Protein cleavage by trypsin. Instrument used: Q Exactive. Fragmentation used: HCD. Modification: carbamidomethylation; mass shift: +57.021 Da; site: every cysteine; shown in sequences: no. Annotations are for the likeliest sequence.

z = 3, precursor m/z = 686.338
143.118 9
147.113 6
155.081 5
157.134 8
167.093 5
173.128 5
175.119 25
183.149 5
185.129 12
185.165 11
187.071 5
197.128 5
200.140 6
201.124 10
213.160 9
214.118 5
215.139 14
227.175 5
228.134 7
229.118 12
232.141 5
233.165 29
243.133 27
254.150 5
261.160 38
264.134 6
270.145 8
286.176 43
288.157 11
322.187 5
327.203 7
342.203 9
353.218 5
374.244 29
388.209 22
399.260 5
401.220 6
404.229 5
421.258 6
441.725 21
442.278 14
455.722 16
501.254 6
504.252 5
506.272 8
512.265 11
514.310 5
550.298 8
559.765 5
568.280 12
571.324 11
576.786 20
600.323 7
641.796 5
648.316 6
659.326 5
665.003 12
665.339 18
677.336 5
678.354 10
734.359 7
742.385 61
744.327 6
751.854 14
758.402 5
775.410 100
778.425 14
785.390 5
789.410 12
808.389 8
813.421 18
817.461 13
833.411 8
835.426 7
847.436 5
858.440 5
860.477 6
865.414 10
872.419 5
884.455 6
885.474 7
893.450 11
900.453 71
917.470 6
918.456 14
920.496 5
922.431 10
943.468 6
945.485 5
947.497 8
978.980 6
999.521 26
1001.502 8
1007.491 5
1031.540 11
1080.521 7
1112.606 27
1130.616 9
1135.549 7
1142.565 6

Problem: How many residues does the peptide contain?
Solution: 16 amino acid residues.

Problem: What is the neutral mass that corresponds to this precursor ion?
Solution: It is 2055.992 Da, since (m/z − 1.00728) × 3 gives that value.

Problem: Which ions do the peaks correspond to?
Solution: 175.119 -> y1, 322.187 -> y2, 421.258 -> y3, 550.298 -> y4, 678.354 -> y5, 775.410 -> y6, 388.209 -> y6^2, 404.229 -> b3, 665.339 -> b5, 778.425 -> b6, 893.450 -> b7, 1007.491 -> b8, 504.252 -> b8^2, 1135.549 -> b9, 568.280 -> b9^2, 641.796 -> b10^2, 648.316 -> b5-17, 559.765 -> b9-17^2, 665.003 -> parent-64^3

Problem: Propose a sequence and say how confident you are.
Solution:
#1 KFQNFLDNQM[Oxidation]PQEVFR: near certain, 99%

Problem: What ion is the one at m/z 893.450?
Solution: The peak at m/z 893.450 comes from b7, that is, the first 7 residues (KFQNFLD), charge 1+.

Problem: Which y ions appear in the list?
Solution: y1, y2, y3, y4, y5 and y6.

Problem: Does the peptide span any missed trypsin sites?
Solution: The sequence shows 1: after K1.

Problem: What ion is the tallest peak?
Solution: m/z: 775.410 | Ion: y6 | Description: the last 6 residues (PQEVFR), charge 1+